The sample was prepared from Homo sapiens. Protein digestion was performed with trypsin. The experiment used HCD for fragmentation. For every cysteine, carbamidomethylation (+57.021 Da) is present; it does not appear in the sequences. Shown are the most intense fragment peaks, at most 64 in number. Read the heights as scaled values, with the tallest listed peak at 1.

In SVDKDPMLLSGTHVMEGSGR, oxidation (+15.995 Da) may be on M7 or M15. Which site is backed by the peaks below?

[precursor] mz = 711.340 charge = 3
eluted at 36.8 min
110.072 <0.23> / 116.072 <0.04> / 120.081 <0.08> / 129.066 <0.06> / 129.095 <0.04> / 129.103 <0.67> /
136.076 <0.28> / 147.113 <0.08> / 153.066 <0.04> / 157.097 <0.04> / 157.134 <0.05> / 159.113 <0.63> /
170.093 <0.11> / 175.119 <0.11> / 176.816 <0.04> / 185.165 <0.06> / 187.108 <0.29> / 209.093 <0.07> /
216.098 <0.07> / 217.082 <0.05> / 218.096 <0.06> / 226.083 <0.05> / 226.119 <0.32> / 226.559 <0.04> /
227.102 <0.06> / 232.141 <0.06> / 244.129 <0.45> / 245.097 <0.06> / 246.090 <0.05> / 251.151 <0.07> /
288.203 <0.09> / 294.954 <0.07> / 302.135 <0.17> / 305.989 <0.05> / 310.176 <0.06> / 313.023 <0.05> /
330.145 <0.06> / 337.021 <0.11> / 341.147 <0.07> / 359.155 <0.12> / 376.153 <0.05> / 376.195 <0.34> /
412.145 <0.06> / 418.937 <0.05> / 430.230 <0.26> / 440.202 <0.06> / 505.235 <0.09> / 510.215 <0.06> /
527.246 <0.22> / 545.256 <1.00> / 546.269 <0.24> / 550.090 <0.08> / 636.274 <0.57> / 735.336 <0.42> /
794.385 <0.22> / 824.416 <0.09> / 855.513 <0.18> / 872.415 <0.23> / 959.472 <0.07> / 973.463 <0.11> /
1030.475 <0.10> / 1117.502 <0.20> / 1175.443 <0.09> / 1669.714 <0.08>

The site is M7: SVDKDPM[Oxidation]LLSGTHVMEGSGR. The modification must be on M7, not on M15, to fit y6 at 636.274, y8 at 872.415 and y11 at 1117.502.

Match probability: 99%
Assignments: 110.072 [immonium H]; 159.113 [a2]; 175.119 [y1]; 187.108 [b2]; 232.141 [y2]; 244.129 [int. DK]; 245.097 [int. PM[Oxidation]]; 302.135 [b3]; 359.155 [int. DKD]; 376.195 [y4]; 430.230 [b4]; 505.235 [y5]; 527.246 [b5-H2O]; 545.256 [b5]; 636.274 [y6]; 794.385 [y15++]; 872.415 [y8]; 973.463 [y9]; 1030.475 [y10]; 1117.502 [y11]